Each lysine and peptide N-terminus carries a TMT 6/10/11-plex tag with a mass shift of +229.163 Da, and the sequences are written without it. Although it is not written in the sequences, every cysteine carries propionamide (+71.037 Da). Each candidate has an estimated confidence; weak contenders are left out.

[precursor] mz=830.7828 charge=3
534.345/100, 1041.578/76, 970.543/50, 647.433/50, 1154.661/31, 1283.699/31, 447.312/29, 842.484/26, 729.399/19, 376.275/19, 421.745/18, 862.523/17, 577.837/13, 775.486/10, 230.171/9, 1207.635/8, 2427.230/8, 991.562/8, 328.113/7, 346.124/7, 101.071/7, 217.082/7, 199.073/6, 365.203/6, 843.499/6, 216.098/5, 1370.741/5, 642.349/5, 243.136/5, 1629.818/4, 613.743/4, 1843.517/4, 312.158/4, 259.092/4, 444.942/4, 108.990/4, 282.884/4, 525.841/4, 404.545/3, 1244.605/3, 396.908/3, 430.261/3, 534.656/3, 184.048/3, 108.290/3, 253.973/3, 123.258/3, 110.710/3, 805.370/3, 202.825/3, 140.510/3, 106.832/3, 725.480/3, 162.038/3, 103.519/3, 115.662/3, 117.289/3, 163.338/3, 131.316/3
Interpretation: LEQEIQALESEESQISAK (99%)
Modifications: only the fixed ones; Theoretical neutral mass: 2489.3267 Da; Mass error: -0.0 ppm; Intensity explained: 78%; Cleavages seen: 14 of 17; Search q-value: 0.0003; Precursor neutral mass: 2489.327 Da
Labelled peaks:
- 101.071: imm Q
- 199.073: int ES-H2O
- 216.098: int SQ
- 217.082: int ES
- 230.171: intact tag
- 243.136: int EI
- 259.092: int EE
- 328.113: int ESE-H2O
- 346.124: int ESE
- 376.275: y1
- 447.312: y2
- 534.345: y3
- 647.433: y4
- 729.399: b4
- 775.486: y5
- 842.484: b5
- 862.523: y6
- 970.543: b6
- 991.562: y7
- 1041.578: b7
- 1154.661: b8
- 1207.635: y9
- 1283.699: b9
- 1370.741: b10

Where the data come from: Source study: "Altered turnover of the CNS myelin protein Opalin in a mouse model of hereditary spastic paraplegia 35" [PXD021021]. The specimen is from Mus musculus. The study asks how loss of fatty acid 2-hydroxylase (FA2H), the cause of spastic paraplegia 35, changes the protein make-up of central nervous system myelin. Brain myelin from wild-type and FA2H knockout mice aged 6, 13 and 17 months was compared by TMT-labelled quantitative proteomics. Experimental condition: material: brain myelin; mixed conditions: wild type and FA2H knockout at 6, 13 and 17 months. The protease here was trypsin. Instrument: LTQ Orbitrap Velos. Fragment m/z values are singly charged equivalents where a charge could be assigned, and as recorded otherwise.